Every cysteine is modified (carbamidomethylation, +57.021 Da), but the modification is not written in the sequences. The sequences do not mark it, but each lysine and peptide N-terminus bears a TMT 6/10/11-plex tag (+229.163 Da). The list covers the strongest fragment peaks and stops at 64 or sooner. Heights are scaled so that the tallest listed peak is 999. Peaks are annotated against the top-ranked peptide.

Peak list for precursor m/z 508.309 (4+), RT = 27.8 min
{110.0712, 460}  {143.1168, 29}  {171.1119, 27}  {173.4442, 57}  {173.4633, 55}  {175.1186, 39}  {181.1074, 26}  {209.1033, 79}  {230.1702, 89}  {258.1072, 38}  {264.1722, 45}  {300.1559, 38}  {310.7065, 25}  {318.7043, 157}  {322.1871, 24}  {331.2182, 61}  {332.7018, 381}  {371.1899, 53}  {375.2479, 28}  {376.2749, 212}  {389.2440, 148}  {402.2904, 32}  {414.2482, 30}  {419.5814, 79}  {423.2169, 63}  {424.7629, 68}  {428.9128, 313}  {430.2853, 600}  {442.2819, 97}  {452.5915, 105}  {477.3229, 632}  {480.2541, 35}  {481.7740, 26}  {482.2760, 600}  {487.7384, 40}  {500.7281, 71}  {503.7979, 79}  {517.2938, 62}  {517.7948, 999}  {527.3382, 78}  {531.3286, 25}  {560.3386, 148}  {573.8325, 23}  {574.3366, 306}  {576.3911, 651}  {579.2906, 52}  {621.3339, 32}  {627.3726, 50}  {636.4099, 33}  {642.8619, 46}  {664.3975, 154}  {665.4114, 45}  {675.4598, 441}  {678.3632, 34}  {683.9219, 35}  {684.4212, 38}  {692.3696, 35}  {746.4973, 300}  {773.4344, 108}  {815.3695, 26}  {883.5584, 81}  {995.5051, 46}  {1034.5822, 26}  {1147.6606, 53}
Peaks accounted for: 376.2749 [y1] | 477.3229 [y2] | 576.3911 [y3] | 675.4598 [y4] | 746.4973 [y5] | 883.5584 [y6] | 442.2819 [y6 2+] | 627.3726 [y10 2+] | 683.9219 [y11 2+] | 331.2182 [b1] | 430.2853 [b2] | 527.3382 [b3] | 664.3975 [b4] | 332.7018 [b4 2+] | 389.2440 [b5 2+] | 424.7629 [b6 2+] | 482.2760 [b7 2+] | 1034.5822 [b8] | 517.7948 [b8 2+] | 1147.6606 [b9] | 574.3366 [b9 2+] | 642.8619 [b10 2+] | 428.9128 [b10 3+] | 452.5915 [b11 3+] | 402.2904 [a2] | 143.1168 [int(AV-CO)] | 171.1119 [int(AV)] | 181.1074 [int(HA-CO)] | 209.1033 [int(HA)] | 258.1072 [int(ADA)] | 300.1559 [int(LAD)] | 322.1871 [int(HLA)] | 371.1899 [int(LADA)] | 110.0712 [imm(H)] | 230.1702 [tag ion] | 684.4212 [y11 2+ iso1]
Hits:
* TVPHLADAIHAVVTK | 0.99
Modifications: only the fixed ones | Formula: C87[13C]8H158N22[15N]2O24 | Theoretical neutral mass: 2029.2090 Da | Intensity explained: 83% | Precursor neutral mass: 2029.207 Da | Order taken from the database: none

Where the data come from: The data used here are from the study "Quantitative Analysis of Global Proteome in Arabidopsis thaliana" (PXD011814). Sample source (organism): Arabidopsis thaliana. Conditions of this sample: material: seedling. Protease for the digest: trypsin. MS instrument: Q Exactive | fragmentation: HCD.